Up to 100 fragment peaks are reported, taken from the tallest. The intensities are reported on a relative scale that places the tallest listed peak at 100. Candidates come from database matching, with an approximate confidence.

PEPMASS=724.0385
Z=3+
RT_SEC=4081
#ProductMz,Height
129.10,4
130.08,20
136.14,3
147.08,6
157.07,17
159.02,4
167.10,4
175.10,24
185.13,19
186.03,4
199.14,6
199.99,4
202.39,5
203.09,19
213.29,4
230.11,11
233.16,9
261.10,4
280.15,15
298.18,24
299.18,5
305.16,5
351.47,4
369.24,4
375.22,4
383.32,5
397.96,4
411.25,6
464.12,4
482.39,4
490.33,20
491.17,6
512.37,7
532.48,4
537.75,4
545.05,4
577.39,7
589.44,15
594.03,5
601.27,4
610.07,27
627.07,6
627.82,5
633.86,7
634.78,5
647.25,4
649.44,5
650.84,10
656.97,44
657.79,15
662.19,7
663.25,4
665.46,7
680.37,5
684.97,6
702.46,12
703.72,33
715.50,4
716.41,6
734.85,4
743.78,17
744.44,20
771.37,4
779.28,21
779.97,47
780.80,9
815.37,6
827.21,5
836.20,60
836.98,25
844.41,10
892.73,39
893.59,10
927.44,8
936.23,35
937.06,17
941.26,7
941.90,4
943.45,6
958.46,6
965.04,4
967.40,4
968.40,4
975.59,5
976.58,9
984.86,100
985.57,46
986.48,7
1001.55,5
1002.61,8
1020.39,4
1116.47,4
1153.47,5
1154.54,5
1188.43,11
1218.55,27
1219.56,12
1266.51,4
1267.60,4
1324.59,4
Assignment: TTPSIIAYANDGEILVGQSAK and a sodium ion in place of a proton (+21.982 Da), position not fixed by the fragments
Confidence: fairly high
Precursor neutral mass: 2169.094 Da
Assignments: 130.08 y1-NH3 | 136.14 Imm-Y | 147.08 y1 | 175.10 a2 | 185.13 b2-H2O | 203.09 b2 | 305.16 y3 | 369.24 b4-H2O | 482.39 b5-H2O | 490.33 y5 | 491.17 y5 13C | 512.37 y10 2+ | 589.44 y6 | 627.07 y12 2+ | 702.46 y7 | 743.78 y14 2+ | 779.28 y15 2+ | 836.20 y16 2+ | 892.73 y17 2+ | 936.23 y18 2+ | 984.86 y19 2+

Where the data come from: Digestion protease: trypsin. Instrument: Orbitrap Fusion, HCD. Fragments were measured at unit resolution, so match them within 0.5 m/z.